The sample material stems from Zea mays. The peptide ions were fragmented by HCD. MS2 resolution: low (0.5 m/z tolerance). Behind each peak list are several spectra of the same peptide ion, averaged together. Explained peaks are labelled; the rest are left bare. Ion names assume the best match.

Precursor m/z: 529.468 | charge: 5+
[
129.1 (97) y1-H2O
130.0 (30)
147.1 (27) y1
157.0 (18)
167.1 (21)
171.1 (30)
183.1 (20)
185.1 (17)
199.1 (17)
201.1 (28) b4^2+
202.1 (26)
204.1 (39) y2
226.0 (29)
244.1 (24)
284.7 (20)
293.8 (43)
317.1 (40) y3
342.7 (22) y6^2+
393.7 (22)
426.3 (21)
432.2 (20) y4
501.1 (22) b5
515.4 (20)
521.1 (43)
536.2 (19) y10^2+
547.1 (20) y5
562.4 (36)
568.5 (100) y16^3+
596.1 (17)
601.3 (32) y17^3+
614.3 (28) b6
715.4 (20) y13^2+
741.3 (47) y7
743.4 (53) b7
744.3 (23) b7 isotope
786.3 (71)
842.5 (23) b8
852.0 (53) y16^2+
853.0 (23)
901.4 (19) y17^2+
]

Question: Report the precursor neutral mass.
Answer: Result 2642.304 Da; calc: (m/z − 1.00728) × 5.

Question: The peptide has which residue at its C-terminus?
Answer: K (lysine).

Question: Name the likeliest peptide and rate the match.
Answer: VDKGTIEVVGTDKETTTQGHDDLGK - secure, 99%

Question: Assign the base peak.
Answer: m/z 568.5 represents y16^3+, namely the last 16 residues (GTDKETTTQGHDDLGK), charge 3+.

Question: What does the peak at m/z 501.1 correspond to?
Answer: At m/z 501.1: b5, corresponding to the first 5 residues (VDKGT), charge 1+.